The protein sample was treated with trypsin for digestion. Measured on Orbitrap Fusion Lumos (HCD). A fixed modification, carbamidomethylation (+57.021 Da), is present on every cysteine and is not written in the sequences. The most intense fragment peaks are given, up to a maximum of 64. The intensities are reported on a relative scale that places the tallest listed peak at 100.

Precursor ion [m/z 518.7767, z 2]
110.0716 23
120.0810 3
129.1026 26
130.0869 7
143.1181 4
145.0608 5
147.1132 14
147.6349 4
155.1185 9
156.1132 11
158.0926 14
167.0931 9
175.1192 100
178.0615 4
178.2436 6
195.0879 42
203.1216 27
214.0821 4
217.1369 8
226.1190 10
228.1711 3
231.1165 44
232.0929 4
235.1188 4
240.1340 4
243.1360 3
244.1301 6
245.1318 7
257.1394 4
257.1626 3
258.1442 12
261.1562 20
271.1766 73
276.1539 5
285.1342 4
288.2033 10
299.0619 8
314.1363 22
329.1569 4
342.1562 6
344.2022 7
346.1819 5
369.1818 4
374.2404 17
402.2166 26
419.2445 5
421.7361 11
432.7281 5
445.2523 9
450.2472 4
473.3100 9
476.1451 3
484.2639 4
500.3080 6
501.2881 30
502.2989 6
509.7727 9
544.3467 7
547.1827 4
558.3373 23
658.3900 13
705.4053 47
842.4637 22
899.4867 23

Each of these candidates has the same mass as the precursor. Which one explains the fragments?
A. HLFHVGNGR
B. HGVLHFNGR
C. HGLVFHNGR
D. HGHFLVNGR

Choice D, HGHFLVNGR. Count the b and y ions that match: 4 for A, 7 for B, 7 for C and 10 for D.

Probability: 99%
Interpreted peaks: y1 = 175.1192; y6 = 705.4053; b2 = 195.0879; y8 = 899.4867; imm(H) = 110.0716; y5 = 558.3373; y7 = 842.4637; b3-H2O = 314.1363; y1-NH3 = 158.0926; y7^2+ = 421.7361; a2 = 167.0931; y4 = 445.2523; prec-H2O^2+ = 509.7727; GHF internal = 342.1562; y3 = 346.1819; HF internal = 285.1342; y3-NH3 = 329.1569; y8^2+ = 450.2472; HF-CO internal = 257.1394; imm(F) = 120.0810
Probable second peptide in the scan: SGSM(+15.99)NAVLNK (2+, m/z 518.76): b2 = 145.0608; y1 = 147.1132; b3 = 232.0929; y2 = 261.1562; y3 = 374.2404; y4 = 473.3100; y5 = 544.3467; y6 = 658.3900